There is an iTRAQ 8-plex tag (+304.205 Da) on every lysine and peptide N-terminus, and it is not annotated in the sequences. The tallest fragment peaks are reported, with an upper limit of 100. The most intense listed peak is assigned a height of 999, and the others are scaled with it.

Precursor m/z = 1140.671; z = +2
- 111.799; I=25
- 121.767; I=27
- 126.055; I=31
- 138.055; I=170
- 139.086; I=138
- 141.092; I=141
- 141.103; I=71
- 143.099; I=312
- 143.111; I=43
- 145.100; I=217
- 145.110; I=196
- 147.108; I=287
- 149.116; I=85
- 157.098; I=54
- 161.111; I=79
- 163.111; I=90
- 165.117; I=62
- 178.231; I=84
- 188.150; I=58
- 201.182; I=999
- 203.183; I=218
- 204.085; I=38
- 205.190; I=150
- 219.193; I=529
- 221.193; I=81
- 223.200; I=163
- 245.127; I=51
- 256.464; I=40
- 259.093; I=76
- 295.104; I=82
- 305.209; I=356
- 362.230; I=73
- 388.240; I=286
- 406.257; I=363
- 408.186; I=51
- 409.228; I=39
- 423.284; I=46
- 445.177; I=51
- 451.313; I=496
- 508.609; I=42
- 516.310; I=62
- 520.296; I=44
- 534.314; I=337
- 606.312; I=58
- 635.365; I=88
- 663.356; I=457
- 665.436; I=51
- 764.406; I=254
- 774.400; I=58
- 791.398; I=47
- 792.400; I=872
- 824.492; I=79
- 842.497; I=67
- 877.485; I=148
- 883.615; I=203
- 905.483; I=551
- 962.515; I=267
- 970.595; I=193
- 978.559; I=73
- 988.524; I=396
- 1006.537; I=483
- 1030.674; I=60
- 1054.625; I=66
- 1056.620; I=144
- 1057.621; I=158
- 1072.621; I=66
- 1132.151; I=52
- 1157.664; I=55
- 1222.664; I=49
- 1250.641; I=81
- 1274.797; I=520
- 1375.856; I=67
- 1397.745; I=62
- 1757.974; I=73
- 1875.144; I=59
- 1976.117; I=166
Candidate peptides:
  TQEELTPFFKK | 0.99
Elemental formula: C85[13C]21H170N23[15N]3O28 | Calculated mass: 2279.3293 Da | Matched intensity: 47% | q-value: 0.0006 | From protein: Apolipoprotein A-II (APOA2, P81644) | Residues: 68-78 | Neutral mass: 2279.327 Da
Ions assigned: {"245.127": "int PF", "259.093": "int EE", "305.209": "intact tag", "406.257": "b(1)", "451.313": "y(1)", "516.310": "b(2)-H2O", "534.314": "b(2)", "635.365": "a(3)", "663.356": "b(3)", "764.406": "a(4)", "774.400": "b(4)-H2O", "792.400": "b(4)", "824.492": "int PFFK", "877.485": "a(5)", "883.615": "y(2)", "905.483": "b(5)", "988.524": "b(6)-H2O", "1006.537": "b(6)", "1030.674": "y(3)", "1132.151": "precursor-NH3++", "1250.641": "b(8)", "1274.797": "y(5)", "1375.856": "y(6)"}

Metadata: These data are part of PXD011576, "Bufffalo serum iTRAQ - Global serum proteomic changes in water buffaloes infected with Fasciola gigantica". The sample comes from Bos taurus. Sample details: material: serum; extract: abundant protein depletion (ProteoMiner), tryptic peptides. Digestion enzyme: trypsin. These are HCD spectra acquired on LTQ Orbitrap.